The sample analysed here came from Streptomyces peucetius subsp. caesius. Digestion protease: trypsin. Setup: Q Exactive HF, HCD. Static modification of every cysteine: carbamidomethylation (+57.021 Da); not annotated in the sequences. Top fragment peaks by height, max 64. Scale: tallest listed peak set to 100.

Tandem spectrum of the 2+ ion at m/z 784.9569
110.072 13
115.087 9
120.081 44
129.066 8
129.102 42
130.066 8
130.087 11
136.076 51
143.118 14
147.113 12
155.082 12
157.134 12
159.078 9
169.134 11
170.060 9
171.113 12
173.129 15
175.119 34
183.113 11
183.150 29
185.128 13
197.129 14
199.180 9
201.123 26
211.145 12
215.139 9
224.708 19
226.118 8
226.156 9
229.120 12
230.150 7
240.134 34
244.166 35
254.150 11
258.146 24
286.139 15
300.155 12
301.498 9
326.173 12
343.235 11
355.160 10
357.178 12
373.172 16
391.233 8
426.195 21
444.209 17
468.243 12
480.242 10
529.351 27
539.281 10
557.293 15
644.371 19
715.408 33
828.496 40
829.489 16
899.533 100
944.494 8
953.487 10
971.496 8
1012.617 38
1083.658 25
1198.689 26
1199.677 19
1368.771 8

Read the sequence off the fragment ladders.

Precursor: m/z 784.9569; charge: 2+; neutral mass: 1567.899 Da.

The y ladder begins at 19.018 (water plus a proton) and is read from the C-terminus:
y1 175.119: +156.101 = R
y ion 529.351: +354.232 = an unread stretch
y ion 644.371: +115.020 = D
y ion 715.408: +71.037 = A
y ion 828.496: +113.088 = L/I
y ion 899.533: +71.037 = A
y ion 1012.617: +113.084 = L/I
y ion 1083.658: +71.041 = A
y ion 1198.689: +115.031 = D
Between the last y ion and the whole peptide (MH+): 370.22 = an unread stretch

b ions: N-terminus first, starting mass one proton (1.007):
b2 201.123: +200.116 = perhaps L/I + S, or T + V (order unknown)
b3 258.146: +57.023 = G
b ion 557.293: +299.147 = perhaps L/I + W (order unknown)

Between the cleavages of b 258.146 and y 1198.689, by the precursor mass: 113.08 = L/I

The steps fix {200.116}GLDALALAD{354.232}R, where a mass stands for residues that they leave open. Any L could be I.

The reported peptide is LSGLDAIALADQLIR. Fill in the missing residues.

200.116: LS, 200.116 by calculation
354.232: QLI, 354.227 by calculation
Total: 1567.893 Da calculated, 1567.899 Da from the precursor.

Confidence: almost certain
Identified fragments:
  175.119 y1
  529.351 y4
  644.371 y5
  715.408 y6
  828.496 y7
  899.533 y8
  1012.617 y9
  1083.658 y10
  1198.689 y11
  1368.771 y13
  201.123 b2
  258.146 b3
  557.293 b6
  183.113 b2-H2O
  240.134 b3-H2O
  468.243 b5-H2O
  539.281 b6-H2O
  173.129 a2
  230.150 a3
  143.118 internal GL-CO
  157.134 internal AI-CO
  171.113 internal GL
  185.128 internal AI
  229.120 internal LD
  286.139 internal GLD
  300.155 internal LDA
  357.178 internal DQL
  373.172 internal SGLD